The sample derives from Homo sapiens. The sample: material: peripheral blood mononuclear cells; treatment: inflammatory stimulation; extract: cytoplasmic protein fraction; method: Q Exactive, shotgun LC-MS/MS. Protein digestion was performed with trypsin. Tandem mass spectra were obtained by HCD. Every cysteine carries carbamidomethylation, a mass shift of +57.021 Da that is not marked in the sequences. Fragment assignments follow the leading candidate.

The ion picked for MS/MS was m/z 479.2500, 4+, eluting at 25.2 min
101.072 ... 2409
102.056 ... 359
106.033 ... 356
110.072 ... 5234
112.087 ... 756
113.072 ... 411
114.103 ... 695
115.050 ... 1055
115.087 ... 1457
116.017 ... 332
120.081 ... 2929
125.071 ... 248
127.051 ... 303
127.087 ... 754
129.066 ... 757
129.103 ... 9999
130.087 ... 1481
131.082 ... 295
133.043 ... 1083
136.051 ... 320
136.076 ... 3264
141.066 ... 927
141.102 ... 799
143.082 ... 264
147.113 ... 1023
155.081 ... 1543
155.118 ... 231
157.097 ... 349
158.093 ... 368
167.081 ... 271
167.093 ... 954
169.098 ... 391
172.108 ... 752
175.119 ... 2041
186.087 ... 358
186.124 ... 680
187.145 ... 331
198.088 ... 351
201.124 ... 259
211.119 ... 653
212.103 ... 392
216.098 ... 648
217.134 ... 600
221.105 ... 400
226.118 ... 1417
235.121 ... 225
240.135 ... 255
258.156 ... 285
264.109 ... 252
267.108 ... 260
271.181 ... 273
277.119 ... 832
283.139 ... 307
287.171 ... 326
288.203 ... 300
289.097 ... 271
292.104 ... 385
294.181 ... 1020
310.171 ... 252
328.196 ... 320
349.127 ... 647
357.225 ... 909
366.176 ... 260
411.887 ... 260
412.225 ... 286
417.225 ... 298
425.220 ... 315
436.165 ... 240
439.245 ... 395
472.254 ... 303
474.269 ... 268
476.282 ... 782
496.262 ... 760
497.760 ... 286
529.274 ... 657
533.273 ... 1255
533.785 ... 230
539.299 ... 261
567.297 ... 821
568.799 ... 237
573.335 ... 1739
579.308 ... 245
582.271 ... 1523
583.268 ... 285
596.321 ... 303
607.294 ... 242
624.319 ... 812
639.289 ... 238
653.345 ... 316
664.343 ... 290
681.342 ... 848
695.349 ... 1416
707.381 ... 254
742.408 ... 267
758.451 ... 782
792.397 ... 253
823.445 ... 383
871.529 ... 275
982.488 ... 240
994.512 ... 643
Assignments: Imm-Q (101.072) | Imm-R-NH3 (112.087) | b2 (115.050) | Imm-F (120.081) | y1-H2O (129.103) | y1-NH3 (130.087) | Imm-C(cam) (133.043) | y1 (147.113) | a3 (158.093) | b3 (186.087) | int(GPA) (226.118) | int(PAA) (240.135) | y2 (294.181) | int(PNGP) (366.176) | y11+++ (411.887) | y6++ (412.225) | b10++ (425.220) | int(CQF) (436.165) | y8++ (497.760) | y9++ (533.273) | y10++ (568.799) | y4 (582.271) | b7-NH3 (607.294) | b7 (624.319) | a8 (653.345) | b8 (681.342) | y5 (695.349) | y6 (823.445) | y8 (994.512)
Suggested sequence: GGAARPNGPAAGNKICQFK
Reliability: confident, 99%
Modifications: only the fixed ones; Share of listed intensity explained: 44%; From protein: Ras-related protein Rab-5C (RAB5C, P51148); Location: 5-23; Measured neutral mass: 1912.971 Da